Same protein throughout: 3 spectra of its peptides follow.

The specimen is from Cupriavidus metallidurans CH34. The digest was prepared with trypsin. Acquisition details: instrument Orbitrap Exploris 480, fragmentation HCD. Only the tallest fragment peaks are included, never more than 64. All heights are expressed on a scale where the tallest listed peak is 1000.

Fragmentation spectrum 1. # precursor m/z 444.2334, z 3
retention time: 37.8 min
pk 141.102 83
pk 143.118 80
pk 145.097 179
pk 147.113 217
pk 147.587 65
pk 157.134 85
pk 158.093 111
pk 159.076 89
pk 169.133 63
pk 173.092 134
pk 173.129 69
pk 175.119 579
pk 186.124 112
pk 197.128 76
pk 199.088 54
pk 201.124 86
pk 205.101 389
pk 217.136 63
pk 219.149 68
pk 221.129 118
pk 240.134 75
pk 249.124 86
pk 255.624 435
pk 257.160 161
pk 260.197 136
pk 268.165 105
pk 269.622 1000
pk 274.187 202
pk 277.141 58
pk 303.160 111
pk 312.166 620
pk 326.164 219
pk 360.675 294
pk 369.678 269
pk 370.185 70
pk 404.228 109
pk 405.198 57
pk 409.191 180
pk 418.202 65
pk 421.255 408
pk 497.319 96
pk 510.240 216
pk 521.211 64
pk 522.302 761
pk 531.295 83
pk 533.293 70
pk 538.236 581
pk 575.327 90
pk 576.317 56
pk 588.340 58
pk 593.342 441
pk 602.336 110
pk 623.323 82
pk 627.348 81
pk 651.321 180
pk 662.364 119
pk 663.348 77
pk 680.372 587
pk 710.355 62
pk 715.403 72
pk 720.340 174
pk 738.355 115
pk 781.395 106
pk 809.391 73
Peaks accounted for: 145.097: AT-CO internal | 147.587: b2++ | 158.093: y1-NH3 | 159.076: SA internal | 173.092: AT internal | 173.129: LS-CO internal | 175.119: y1 | 201.124: LS internal | 205.101: b3++ | 221.129: TF-CO internal | 249.124: TF internal | 257.160: y2-NH3 | 269.622: b4++ | 274.187: y2 | 277.141: b2-NH3 | 326.164: b5++ | 360.675: b6-H2O++ | 369.678: b6++ | 404.228: y3-NH3 | 405.198: b7++ | 409.191: b3 | 421.255: y3 | 510.240: a4 | 521.211: b4-NH3 | 522.302: y4 | 538.236: b4 | 575.327: y5-H2O | 576.317: y5-NH3 | 593.342: y5 | 623.323: a5 | 651.321: b5 | 662.364: y6-H2O | 663.348: y6-NH3 | 680.372: y6 | 710.355: a6 | 720.340: b6-H2O | 738.355: b6 | 781.395: a7 | 809.391: b7
Proposed peptides:
#1 HRDELSATFVR (99%)

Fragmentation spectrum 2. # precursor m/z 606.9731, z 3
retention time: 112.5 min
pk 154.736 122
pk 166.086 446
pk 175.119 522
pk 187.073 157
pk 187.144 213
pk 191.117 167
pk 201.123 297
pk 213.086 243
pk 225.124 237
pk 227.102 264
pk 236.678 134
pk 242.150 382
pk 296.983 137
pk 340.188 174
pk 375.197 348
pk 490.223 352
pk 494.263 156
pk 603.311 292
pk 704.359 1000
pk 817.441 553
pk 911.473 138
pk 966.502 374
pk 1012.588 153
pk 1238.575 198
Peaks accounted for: 175.119: y1 | 187.073: DA internal | 225.124: b2-NH3 | 227.102: PE internal | 242.150: b2 | 340.188: PEL internal | 375.197: y3 | 490.223: y4 | 603.311: y5 | 704.359: y6 | 817.441: y7 | 1238.575: y10
Proposed peptides:
#1 LQPELNC(cam)FITIDAER (99%)

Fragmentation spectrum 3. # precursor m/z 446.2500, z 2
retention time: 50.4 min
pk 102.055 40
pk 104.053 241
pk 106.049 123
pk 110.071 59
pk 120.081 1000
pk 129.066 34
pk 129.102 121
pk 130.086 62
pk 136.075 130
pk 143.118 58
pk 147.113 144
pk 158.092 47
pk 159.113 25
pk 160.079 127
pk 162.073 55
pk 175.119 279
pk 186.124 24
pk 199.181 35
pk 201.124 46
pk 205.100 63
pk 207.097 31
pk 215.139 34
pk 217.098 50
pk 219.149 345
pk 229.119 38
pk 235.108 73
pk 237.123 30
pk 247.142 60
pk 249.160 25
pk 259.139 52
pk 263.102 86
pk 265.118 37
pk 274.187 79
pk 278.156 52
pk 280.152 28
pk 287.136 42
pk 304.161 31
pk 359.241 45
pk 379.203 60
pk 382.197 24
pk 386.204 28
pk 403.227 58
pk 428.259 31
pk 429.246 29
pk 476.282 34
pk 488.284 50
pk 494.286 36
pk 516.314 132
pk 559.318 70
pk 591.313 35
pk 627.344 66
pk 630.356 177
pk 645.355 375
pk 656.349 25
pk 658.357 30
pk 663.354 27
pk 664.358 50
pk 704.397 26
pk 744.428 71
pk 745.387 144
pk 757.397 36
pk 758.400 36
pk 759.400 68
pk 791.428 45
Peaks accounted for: 102.055: imm(E) | 120.081: imm(F) | 158.092: y1-NH3 | 175.119: y1 | 201.124: VE-CO internal | 219.149: a2 | 229.119: VE internal | 247.142: b2 | 287.136: y2-NH3 | 304.161: y2 | 386.204: y3-NH3 | 403.227: y3 | 516.314: y4 | 627.344: y5-H2O | 645.355: y5 | 744.428: y6
Proposed peptides:
#1 FVEIVER (99%)
Likely interfering peptide: FDAAEALR (2+, m/z 446.73): 263.102: b2 | 359.241: y3 | 488.284: y4 | 559.318: y5 | 630.356: y6 | 745.387: y7

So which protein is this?
Asp-tRNA Asn / Glu-tRNA Gln amidotransferase A subunit or related amidase (gatA, Q1LMH7).

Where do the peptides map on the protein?
LQPELNCFITIDAER (38-52), FVEIVER (325-331), HRDELSATFVR (332-342).

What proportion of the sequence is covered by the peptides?
They cover 7% of the protein, 33 of its 475 residues.